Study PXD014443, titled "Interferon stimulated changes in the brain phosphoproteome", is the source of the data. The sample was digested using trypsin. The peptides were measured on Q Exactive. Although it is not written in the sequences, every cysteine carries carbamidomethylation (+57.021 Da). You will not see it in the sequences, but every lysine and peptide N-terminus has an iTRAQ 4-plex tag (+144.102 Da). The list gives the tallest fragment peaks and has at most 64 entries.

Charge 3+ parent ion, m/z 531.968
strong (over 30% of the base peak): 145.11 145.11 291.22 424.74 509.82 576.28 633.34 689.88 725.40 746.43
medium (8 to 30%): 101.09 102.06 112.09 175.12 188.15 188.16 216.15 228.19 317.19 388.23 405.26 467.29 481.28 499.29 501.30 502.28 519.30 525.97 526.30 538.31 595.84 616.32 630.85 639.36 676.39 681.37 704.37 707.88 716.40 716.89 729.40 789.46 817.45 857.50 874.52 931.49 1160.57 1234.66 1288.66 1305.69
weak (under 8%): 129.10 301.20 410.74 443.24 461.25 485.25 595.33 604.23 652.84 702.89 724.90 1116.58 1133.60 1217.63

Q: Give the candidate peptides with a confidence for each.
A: ATSGDKLNNNK (prob. 99%)

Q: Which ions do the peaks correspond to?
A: 145.11 -> cleaved tag, 188.15 -> a1, 216.15 -> b1, 291.22 -> y1, 317.19 -> b2, 388.23 -> y2-NH3, 405.26 -> y2, 424.74 -> b6++, 443.24 -> b4-H2O, 461.25 -> b4, 481.28 -> b7++, 501.30 -> y6-NH3++, 502.28 -> y3-NH3, 509.82 -> y6++, 519.30 -> y3, 525.97 -> p-H2O+++, 526.30 -> p-NH3+++, 538.31 -> b8++, 576.28 -> b5, 595.33 -> b9++, 595.84 -> y8++, 616.32 -> y4-NH3, 630.85 -> y9-NH3++, 633.34 -> y4, 639.36 -> y9++, 681.37 -> y10-NH3++, 689.88 -> y10++, 729.40 -> y5-NH3, 746.43 -> y5